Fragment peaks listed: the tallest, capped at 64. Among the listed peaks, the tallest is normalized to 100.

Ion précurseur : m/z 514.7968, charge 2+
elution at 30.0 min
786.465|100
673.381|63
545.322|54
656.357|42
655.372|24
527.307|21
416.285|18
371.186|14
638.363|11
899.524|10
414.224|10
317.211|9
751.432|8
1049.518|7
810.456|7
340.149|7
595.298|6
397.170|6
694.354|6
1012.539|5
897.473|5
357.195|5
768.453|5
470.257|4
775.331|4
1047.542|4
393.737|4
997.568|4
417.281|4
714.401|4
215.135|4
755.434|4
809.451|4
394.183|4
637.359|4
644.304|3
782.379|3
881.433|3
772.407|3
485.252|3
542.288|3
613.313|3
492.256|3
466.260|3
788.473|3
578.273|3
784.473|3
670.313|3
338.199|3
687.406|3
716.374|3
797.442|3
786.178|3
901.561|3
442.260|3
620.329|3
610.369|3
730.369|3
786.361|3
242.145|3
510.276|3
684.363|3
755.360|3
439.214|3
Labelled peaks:
| m/z | ion |
|---|---|
| 317.21 | y_3 |
| 416.29 | y_4 |
| 545.32 | y_5 |
| 673.38 | y_6 |
| 786.47 | y_7 |
| 393.74 | y_7(2+) |
| 613.31 | b_5 |
| 527.31 | y_5-18 |
| 655.37 | y_6-18 |
| 656.36 | y_6-17 |
| 768.45 | y_7-18 |
| 338.20 | b_3-18 |
| 466.26 | b_4-18 |
| 595.30 | b_5-18 |
| 694.35 | b_6-18 |
| 215.14 | a_2 |
| 242.15 | int(IQ) |
| 371.19 | int(IQE) |
| 414.22 | int(EVGK) |
| 470.26 | int(IQEV) |
| 417.28 | y_4 13C |
Assignment: EIIQEVGKL
Probability correct: 99%
Alternative assignments: none
PTMs: none
Molecular formula: C46H81N11O15
Calculated monoisotopic mass: 1027.5914 Da
Backbone bonds with an ion: 5 of 8
Protein: Exosome complex component RRP40 (EXOSC3, Q9NQT5)
Neutral mass: 1027.579 Da

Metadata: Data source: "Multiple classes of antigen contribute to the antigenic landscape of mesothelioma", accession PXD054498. Origin (species): Homo sapiens. Conditions of this sample: material: pleural effusion cells; clinical group: epithelioid malignant pleural mesothelioma; extract: HLA class I peptides (W6/32 immunoprecipitation). Digestion: none; peptides measured without protease treatment. Instrument of acquisition: Bruker Daltonics timsTOF series.